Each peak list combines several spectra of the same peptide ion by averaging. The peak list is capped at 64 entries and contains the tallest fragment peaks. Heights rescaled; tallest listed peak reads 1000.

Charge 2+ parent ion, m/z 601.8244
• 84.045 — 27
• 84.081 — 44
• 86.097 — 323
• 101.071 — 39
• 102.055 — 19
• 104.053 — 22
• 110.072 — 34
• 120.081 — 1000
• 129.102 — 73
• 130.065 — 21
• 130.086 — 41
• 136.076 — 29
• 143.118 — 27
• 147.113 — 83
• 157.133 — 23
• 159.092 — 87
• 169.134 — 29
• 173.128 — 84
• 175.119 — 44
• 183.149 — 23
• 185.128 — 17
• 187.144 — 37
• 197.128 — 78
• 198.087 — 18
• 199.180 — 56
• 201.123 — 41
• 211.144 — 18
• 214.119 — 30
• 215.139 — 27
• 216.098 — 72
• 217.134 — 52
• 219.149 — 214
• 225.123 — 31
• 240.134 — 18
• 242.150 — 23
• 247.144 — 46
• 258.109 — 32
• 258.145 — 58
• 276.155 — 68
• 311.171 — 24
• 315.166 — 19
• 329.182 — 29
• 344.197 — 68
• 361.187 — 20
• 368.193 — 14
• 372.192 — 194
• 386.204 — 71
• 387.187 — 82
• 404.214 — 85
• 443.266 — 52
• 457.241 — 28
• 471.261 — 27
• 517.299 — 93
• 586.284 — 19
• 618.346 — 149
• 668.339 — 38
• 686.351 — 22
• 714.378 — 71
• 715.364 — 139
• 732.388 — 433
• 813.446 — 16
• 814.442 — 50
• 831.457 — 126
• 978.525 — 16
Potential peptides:
1) Q(pyro)LFVNTLQEK [99%]
Chemical formula: C55H87N13O17 | Theoretical neutral mass: 1201.6343 Da | Protein's organism: Escherichia coli
Peak assignments: 84.045 a1, 84.081 imm. K-17, 86.097 imm. L/I, 101.071 imm. Q, 102.055 imm. E, 120.081 imm. F, 129.102 y1-18, 130.086 y1-17, 147.113 y1, 187.144 internal TL-28, 197.128 a2, 198.087 internal NT-18, 214.119 internal VN, 215.139 internal TL, 216.098 internal NT, 219.149 internal FV-28, 225.123 b2, 242.150 internal LQ, 247.144 internal FV, 258.109 internal QE, 258.145 y2-18, 276.155 y2, 311.171 internal NTL-18, 315.166 internal VNT, 329.182 internal NTL, 344.197 a3, 361.187 internal FVN, 372.192 b3, 386.204 y3-18, 387.187 y3-17, 404.214 y3, 443.266 a4, 457.241 internal NTLQ, 471.261 b4, 517.299 y4, 618.346 y5, 668.339 b6-18, 686.351 b6, 714.378 y6-18, 715.364 y6-17, 732.388 y6, 813.446 y7-18, 831.457 y7, 978.525 y8

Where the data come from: Source organism: Escherichia coli. The data were collected using HCD fragmentation.